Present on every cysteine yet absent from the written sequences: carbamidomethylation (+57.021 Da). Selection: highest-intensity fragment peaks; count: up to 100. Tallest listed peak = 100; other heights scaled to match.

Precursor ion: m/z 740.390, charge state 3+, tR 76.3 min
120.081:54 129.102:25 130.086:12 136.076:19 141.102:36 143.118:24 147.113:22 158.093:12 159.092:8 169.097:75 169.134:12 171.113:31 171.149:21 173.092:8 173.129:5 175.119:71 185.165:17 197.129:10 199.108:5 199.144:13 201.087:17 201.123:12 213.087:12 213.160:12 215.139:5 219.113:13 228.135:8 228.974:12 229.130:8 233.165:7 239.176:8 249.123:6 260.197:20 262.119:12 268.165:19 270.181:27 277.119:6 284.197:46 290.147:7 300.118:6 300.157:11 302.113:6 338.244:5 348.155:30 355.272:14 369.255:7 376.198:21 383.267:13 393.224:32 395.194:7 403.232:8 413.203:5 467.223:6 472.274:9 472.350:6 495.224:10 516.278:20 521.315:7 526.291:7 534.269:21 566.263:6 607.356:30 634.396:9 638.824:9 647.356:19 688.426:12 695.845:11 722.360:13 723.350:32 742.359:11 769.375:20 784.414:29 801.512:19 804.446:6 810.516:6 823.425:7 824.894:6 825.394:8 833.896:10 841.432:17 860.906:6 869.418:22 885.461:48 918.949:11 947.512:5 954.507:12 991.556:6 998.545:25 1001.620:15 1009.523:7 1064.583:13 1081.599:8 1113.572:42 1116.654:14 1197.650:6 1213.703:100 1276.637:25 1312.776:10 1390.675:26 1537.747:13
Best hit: LGIVVAEFNYDITHLMLDR (confidence 0.99)
Modifications: none
Bonds covered: 17 of 18
Residues the ladder does not order: L1-G2
Assignments:
- y_1, 175.119
- immonium F, 120.081
- y_7, 885.461
- b_3, 284.197
- y_9, 1113.572
- b_2, 171.113
- int. AEF, 348.155
- y_6, 784.414
- int. GIV, 270.181
- y_11, 1390.675
- y_8, 998.545
- y_10, 1276.637
- a_2, 143.118
- y_14^2+, 869.418
- y_4, 534.269
- y_12^2+, 769.375
- y_5, 647.356
- immonium Y, 136.076
- a_4, 355.272
- b_4, 383.267
- y_12, 1537.747
- y_1-NH3, 158.093
- y_11^2+, 695.845
- int. VAE, 300.157
- y_15^2+, 918.949
- y_13^2+, 833.896
- y_10^2+, 638.824
- y_3, 403.232
- y_13-NH3^2+, 825.394
- y_2, 290.147
- y_13-H2O^2+, 824.894
- int. DITH, 467.223
- y_14-NH3^2+, 860.906

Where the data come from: Recorded for this sample: organism: Metallosphaera javensis; material: whole cells; treatment: none (host monoculture). Proteins were digested with trypsin. Spectra from Orbitrap Exploris 480, fragmentation method HCD.